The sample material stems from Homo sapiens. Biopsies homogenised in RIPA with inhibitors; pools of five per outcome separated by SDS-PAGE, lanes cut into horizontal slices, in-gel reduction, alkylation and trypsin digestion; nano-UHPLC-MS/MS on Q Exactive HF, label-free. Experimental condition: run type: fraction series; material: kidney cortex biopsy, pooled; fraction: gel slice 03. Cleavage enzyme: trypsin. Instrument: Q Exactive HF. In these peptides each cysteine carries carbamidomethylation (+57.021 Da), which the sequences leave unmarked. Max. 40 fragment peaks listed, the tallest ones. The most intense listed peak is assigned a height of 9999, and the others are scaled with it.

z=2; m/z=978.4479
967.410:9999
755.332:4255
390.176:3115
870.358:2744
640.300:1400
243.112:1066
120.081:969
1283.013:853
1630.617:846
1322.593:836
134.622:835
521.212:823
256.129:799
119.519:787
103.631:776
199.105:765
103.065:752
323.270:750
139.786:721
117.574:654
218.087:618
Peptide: FNQMLNQIPN(+0.98)DYQSSR, probability 0.90
Mods: deamidation on N10; Chemical formula: C83H126N24O29S; Monoisotopic mass: 1954.8843 Da; Precursor mass error: -1.6 ppm; Share of listed intensity explained: 70%; Cleavages seen: 7 of 15; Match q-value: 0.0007; Protein: Collagen alpha-1(XII) chain (COL12A1, Q99715); Position in protein: 2923-2938; Neutral mass: 1954.881 Da
Peak labels:
120.081 → imm. F
390.176 → b3
521.212 → b4
640.300 → y5
755.332 → y6
870.358 → y7
967.410 → y8
1322.593 → y11